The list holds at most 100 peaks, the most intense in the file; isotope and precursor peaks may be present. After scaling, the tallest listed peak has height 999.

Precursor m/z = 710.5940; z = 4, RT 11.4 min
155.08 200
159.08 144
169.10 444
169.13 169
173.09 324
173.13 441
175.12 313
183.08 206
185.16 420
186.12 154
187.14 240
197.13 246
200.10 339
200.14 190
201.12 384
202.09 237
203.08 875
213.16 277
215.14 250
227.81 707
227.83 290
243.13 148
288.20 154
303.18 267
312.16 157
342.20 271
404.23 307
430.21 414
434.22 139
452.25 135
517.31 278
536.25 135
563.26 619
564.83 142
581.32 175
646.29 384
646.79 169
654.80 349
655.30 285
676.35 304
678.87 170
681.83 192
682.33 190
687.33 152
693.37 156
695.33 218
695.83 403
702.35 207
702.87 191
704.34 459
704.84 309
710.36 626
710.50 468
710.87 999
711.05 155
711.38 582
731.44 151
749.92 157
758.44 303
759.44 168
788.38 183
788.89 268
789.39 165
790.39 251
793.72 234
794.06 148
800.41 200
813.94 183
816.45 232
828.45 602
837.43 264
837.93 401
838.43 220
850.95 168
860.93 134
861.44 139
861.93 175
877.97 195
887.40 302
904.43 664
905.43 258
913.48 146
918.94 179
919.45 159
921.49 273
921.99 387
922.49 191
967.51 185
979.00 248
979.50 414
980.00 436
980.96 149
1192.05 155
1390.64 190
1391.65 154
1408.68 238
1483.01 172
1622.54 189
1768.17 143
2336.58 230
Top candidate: QLLDHAGEHSYGVPAFNVNNLEQMR (strong, 90%)
Calculated mass: 2838.3508 Da | Matched intensity: 28% | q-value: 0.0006 | Measured neutral mass: 2838.347 Da
Peak assignments:
175.12 y1
342.20 LLD internal
430.21 PAFN internal
434.22 y3
452.25 b4-H2O
536.25 b10-NH3(2+)
563.26 y4
646.29 b12-NH3(2+)
646.79 b12-NH3(2+)+i
654.80 b12(2+)
655.30 b12(2+)+i
676.35 y5
695.33 b13-H2O(2+)
695.83 b13-NH3(2+)
704.34 b13(2+)
704.84 b13(2+)+i
788.38 b15(2+)
788.89 b15(2+)+i
789.39 b15(2+)+2i
790.39 y6
861.93 b16(2+)
887.40 y7-NH3
904.43 y7
905.43 y7+i
918.94 b17(2+)
919.45 b17(2+)+i
1390.64 b13-NH3
1391.65 b13-NH3+i

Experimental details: Cleaved with trypsin. Data acquired on Orbitrap Exploris 240.